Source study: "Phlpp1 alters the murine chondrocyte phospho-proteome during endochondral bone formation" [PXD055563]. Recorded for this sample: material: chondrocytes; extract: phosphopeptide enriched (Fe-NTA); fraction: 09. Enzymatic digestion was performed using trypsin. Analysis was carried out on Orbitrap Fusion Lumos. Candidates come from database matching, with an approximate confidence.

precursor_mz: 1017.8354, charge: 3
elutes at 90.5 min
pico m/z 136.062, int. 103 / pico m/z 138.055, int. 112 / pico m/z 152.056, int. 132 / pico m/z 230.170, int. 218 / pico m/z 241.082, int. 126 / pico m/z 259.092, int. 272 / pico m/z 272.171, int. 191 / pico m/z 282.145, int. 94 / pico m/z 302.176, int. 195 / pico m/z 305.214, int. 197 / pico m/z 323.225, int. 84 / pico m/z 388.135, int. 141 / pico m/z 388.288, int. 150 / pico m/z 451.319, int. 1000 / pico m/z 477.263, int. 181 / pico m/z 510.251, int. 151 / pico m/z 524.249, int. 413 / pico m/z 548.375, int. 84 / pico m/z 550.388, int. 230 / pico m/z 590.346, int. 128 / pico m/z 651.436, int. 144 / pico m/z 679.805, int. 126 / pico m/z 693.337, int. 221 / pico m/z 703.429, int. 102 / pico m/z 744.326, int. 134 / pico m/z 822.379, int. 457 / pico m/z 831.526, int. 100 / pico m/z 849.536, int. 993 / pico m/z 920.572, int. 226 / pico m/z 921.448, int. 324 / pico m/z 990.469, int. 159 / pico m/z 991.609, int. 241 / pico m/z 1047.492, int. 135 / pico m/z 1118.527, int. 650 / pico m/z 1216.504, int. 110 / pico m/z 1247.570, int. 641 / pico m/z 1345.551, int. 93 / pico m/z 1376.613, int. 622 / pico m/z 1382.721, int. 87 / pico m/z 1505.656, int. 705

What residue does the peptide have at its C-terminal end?
Lysine, K.

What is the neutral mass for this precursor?
The value is 3050.484 Da, the product of (m/z − 1.00728) and 3.

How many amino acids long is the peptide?
It contains 24 residues.

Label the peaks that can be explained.
451.319 [y1]; 849.536 [y5]; 1505.656 [b12-H3PO4]; 1118.527 [b9-H3PO4]; 1247.570 [b10-H3PO4]; 1376.613 [b11-H3PO4]; 822.379 [b5]; 921.448 [b6]; 259.092 [internal-EE]; 991.609 [y7]; 550.388 [y2]; 920.572 [y6]; 693.337 [b4]; 305.214 [intact tag]; 477.263 [b2]; 990.469 [b7-H3PO4]; 651.436 [y3]; 388.135 [internal-EEE]; 1047.492 [b8-H3PO4]; 241.082 [internal-EE-H2O]; 1216.504 [b9]; 831.526 [y5-H2O]; 1345.551 [b10]

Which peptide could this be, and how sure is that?
* (+304.21)-GDSEEVS(+79.97)GAEEEVATSVAAPTTVK(+304.21)	99%

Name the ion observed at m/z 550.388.
Identity of m/z 550.388: y2 - the last 2 residues (VK), charge 1+.

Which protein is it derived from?
Sal-like protein 2 (Sall2, Q9QX96), residues 797 to 820.

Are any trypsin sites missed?
No site was missed.

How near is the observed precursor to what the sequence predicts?
The error is +0.5 ppm relative to the theoretical m/z of 1017.8349.